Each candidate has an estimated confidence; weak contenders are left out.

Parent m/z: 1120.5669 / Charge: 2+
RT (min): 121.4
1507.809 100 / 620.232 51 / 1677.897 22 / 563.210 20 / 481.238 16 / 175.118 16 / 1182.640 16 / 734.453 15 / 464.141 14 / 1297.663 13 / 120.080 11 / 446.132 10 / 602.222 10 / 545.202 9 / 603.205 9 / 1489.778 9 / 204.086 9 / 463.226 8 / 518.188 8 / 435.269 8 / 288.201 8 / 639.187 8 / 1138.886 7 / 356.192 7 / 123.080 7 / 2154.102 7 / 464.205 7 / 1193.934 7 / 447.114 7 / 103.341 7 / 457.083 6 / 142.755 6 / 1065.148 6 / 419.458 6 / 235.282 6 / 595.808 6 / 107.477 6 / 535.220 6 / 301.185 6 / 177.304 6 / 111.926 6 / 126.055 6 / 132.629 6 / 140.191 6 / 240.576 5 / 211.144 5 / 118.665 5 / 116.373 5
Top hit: QPSC[Trioxidation]VGLPLDFSVDSVLFLR
Certainty: 85%
Not ruled out: another sequence or form 15%
PTMs: trioxidation on C4; Mass error: -0.1 ppm; Bond coverage: 10 of 19; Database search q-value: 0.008; Organism: Stylophora pistillata; Measured neutral mass: 2239.119 Da; Order not shown by the fragments: Q1-C4, P8-L9, F11-D14, S15-L17
Peak annotations:
* 175.118 = y(1)
* 288.201 = y(2)
* 435.269 = y(3)
* 734.453 = y(6)
* 1182.640 = y(10)
* 1297.663 = y(11)
* 1507.809 = y(13)
* 1677.897 = y(15)
* 464.141 = b(4)
* 563.210 = b(5)
* 620.232 = b(6)
* 1489.778 = y(13)-H2O
* 446.132 = b(4)-H2O
* 447.114 = b(4)-NH3
* 545.202 = b(5)-H2O
* 602.222 = b(6)-H2O
* 603.205 = b(6)-NH3
* 211.144 = internal LP
* 120.080 = imm F

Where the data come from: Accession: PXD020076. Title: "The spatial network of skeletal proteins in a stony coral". Organism(s): Stylophora pistillata. Experimental condition: material: skeleton (cleaned skeletal powder); treatment: BS3 cross-linking; extract: EDTA-insoluble skeletal organic matrix. The protease used was trypsin. Instrument | Q Exactive HF.